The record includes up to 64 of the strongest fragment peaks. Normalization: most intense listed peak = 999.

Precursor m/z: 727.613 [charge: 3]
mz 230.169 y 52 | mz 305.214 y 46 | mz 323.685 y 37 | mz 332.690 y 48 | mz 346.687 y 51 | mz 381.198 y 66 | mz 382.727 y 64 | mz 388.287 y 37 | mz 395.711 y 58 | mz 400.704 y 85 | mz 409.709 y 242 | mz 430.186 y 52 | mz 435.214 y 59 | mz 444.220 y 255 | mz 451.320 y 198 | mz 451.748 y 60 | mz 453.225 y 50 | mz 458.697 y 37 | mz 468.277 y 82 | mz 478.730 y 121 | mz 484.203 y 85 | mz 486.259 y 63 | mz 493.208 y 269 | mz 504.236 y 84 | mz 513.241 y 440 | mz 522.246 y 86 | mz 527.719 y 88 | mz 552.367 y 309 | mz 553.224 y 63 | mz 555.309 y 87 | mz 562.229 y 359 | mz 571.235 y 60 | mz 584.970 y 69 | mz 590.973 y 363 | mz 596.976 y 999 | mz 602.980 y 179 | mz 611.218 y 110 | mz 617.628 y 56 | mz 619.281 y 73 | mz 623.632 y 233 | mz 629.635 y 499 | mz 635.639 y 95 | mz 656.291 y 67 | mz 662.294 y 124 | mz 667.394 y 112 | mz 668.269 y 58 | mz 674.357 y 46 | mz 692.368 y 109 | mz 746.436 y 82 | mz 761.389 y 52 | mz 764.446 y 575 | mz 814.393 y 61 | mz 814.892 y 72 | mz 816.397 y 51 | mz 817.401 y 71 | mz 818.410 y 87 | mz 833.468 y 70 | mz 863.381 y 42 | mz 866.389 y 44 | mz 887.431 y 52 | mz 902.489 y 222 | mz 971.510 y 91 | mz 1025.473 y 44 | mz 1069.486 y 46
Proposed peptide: (tmtpro)-YSHS(ph)GS(ph)S(ph)S(ph)PDTK(tmtpro)
Confidence in the match: 0.99
Share of listed intensity explained: 31%
Backbone bonds with an ion: 9 of 11
Species: Homo sapiens
Neutral mass: 2179.817 Da
Stretches of unproven order: none
Matched peaks:
mz 230.169 y 52 ann ? | mz 305.214 y 46 ann whole tag | mz 323.685 y 37 ann ? | mz 332.690 y 48 ann ? | mz 346.687 y 51 ann b3 2+ | mz 381.198 y 66 ann b4-H3PO4 2+ | mz 382.727 y 64 ann y4 2+ | mz 388.287 y 37 ann ? | mz 395.711 y 58 ann ? | mz 400.704 y 85 ann ? | mz 409.709 y 242 ann b5-H3PO4 2+ | mz 430.186 y 52 ann b4 2+ | mz 435.214 y 59 ann ? | mz 444.220 y 255 ann ? | mz 451.320 y 198 ann y1 | mz 451.748 y 60 ann ? | mz 453.225 y 50 ann ? | mz 458.697 y 37 ann b5 2+ | mz 468.277 y 82 ann b1 | mz 478.730 y 121 ann ? | mz 484.203 y 85 ann ? | mz 486.259 y 63 ann ? | mz 493.208 y 269 ann b6-H3PO4 2+ | mz 504.236 y 84 ann ? | mz 513.241 y 440 ann ? | mz 522.246 y 86 ann ? | mz 527.719 y 88 ann ? | mz 552.367 y 309 ann y2 | mz 553.224 y 63 ann ? | mz 555.309 y 87 ann b2 | mz 562.229 y 359 ann ? | mz 571.235 y 60 ann ? | mz 584.970 y 69 ann ? | mz 590.973 y 363 ann ? | mz 596.976 y 999 ann ? | mz 602.980 y 179 ann ? | mz 611.218 y 110 ann ? | mz 617.628 y 56 ann ? | mz 619.281 y 73 ann ? | mz 623.632 y 233 ann ? | mz 629.635 y 499 ann ? | mz 635.639 y 95 ann ? | mz 656.291 y 67 ann ? | mz 662.294 y 124 ann ? | mz 667.394 y 112 ann y3 | mz 668.269 y 58 ann ? | mz 674.357 y 46 ann b3-H2O | mz 692.368 y 109 ann b3 | mz 746.436 y 82 ann y4-H2O | mz 761.389 y 52 ann b4-H3PO4 | mz 764.446 y 575 ann y4 | mz 814.393 y 61 ann ? | mz 814.892 y 72 ann ? | mz 816.397 y 51 ann ? | mz 817.401 y 71 ann ? | mz 818.410 y 87 ann b5-H3PO4 | mz 833.468 y 70 ann y5-H3PO4 | mz 863.381 y 42 ann ? | mz 866.389 y 44 ann ? | mz 887.431 y 52 ann ? | mz 902.489 y 222 ann ? | mz 971.510 y 91 ann ? | mz 1025.473 y 44 ann ? | mz 1069.486 y 46 ann ?

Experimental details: The sample was sourced from Homo sapiens. The sample: extract: phosphopeptide enrichment (Fe-NTA). The digest was prepared with trypsin. Acquisition details: instrument Orbitrap Fusion Lumos, fragmentation HCD.